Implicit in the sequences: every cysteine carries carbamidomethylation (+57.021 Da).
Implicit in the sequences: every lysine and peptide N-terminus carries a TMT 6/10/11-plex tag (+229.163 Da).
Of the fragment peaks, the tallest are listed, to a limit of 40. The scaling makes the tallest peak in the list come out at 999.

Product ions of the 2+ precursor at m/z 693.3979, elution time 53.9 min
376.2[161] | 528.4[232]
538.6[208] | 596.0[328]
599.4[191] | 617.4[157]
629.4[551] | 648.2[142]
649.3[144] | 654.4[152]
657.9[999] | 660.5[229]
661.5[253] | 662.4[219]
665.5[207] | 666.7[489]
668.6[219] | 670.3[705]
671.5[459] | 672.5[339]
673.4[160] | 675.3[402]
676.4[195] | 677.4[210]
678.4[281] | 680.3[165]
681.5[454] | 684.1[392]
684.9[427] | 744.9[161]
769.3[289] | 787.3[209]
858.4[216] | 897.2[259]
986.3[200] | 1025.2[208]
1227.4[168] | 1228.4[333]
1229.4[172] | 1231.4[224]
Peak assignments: y4 (617.4) | y6 +AV (787.3) | y7 +A (858.4) | y8 +Q (986.3) | b3 +GLQ (528.4) | b4 +A (599.4) | b5 +A (670.3) | b6 +V (769.3) | b7 +Q (897.2) | precursor-H2O 2+ (684.1)
Call: GLQAAVQQWR [very strong, 99%]
Formula: C59[13C]4H101N18[15N]O16 | Calculated mass: 1384.7778 Da | Precursor error: +2.5 ppm | Matched intensity: 25% | Bond coverage: 6 of 9 | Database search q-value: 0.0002 | Protein's organism: Homo sapiens | Measured neutral mass: 1384.781 Da | Residues the ladder does not order: G1-L2, Q8-R10

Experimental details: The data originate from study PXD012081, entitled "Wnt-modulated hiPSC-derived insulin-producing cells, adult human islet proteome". Organism: Homo sapiens. Recorded for this sample: run type: fraction series; material: hiPSC-derived pancreatic endocrine cells and adult pancreatic islets (mixed in TMT pool); extract: basic pH reversed-phase peptide fraction. The protease used was trypsin. Measured on Orbitrap Fusion (CID). Expect fragment mass errors of up to 0.5 m/z.